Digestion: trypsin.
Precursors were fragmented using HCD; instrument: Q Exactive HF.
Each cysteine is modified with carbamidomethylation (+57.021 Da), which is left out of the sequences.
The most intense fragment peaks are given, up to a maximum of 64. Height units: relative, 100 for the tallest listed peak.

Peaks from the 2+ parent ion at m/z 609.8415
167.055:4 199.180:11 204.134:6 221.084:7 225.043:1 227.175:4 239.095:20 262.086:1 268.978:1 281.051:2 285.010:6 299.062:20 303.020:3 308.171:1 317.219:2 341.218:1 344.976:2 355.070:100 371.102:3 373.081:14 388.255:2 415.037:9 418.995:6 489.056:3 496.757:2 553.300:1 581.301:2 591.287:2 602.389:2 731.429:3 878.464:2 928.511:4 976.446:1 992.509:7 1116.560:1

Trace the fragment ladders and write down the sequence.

The neutral mass is 1217.668 Da for the 2+ precursor at m/z 609.8415.

y series, read from the C-terminus, starting from water plus a proton (19.018):
y2 204.134: +185.116 = a gap consistent with G + K
y3 317.219: +113.085 = L/I
y4 388.255: +71.036 = A
y ion 602.389: +214.134 = a gap consistent with L/I + T
y ion 731.429: +129.040 = E
y ion 878.464: +147.035 = M(+15.99)
y ion 992.509: +114.045 = N
Last y ion to whole peptide (MH+): 226.17 = possibly L/I + L/I

b series, read from the N-terminus, starting from a proton (1.007):
b2 227.175: +226.168 = possibly L/I + L/I
b3 341.218: +114.043 = N

Reading, N- to C-terminus: [226.168 Da]NM(ox)E[214.134 Da]AL[185.116 Da] (unresolved stretches are given as masses). Leu and Ile weigh the same, so both are written L.

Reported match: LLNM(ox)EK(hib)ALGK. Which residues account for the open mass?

226.168: LL, 226.168 by calculation
214.134: K(hib), 214.132 by calculation
185.116: GK, 185.116 by calculation
Calculated mass 1217.669 Da; observed 1217.668 Da.

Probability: 90%
Interpreted peaks: 199.18 a2, 204.13 y2, 227.18 b2, 317.22 y3, 341.22 b3, 388.26 y4, 496.76 y8^2, 553.30 y9^2, 602.39 y5, 731.43 y6, 878.46 y7, 928.51 y8-CH4SO, 992.51 y8